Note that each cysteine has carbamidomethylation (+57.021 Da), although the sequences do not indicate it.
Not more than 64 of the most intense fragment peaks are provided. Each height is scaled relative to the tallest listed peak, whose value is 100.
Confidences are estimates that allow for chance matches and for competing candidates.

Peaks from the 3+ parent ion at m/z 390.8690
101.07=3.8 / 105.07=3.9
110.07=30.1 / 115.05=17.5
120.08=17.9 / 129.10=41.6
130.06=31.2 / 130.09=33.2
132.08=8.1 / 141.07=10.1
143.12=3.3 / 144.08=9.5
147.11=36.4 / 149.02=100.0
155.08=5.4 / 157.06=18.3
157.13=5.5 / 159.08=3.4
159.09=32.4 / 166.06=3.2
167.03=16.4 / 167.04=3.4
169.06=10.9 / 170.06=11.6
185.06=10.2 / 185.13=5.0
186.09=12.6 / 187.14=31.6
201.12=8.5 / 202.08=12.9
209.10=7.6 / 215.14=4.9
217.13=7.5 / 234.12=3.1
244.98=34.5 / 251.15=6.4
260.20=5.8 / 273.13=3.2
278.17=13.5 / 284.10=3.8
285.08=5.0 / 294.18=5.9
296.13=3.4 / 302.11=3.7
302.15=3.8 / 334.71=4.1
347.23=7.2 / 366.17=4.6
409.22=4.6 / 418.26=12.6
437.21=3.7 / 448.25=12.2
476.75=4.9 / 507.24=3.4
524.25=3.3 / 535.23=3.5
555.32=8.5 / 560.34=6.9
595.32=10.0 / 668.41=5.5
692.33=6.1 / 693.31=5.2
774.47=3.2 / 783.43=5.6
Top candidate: SNWDIHASLK
Confidence: very strong
Alternative assignments: none
Formula: C52H79N15O16
Monoisotopic mass: 1169.5829 Da
Error: +1.9 ppm
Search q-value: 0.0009
Labelled peaks: 147.11: y1, 260.20: y2, 347.23: y3, 418.26: y4, 555.32: y5, 278.17: y5^2, 668.41: y6, 334.71: y6^2, 783.43: y7, 202.08: b2, 129.10: y1-18, 130.09: y1-17, 201.12: y4-17^2, 476.75: y8-17^2, 185.06: b2-17, 296.13: internal HAS, 366.17: internal DIH, 409.22: internal IHAS, 437.21: internal DIHA, 110.07: H immonium, 159.09: W immonium

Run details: Proteolytic enzyme: trypsin. Instrument = Q Exactive; fragmentation = HCD.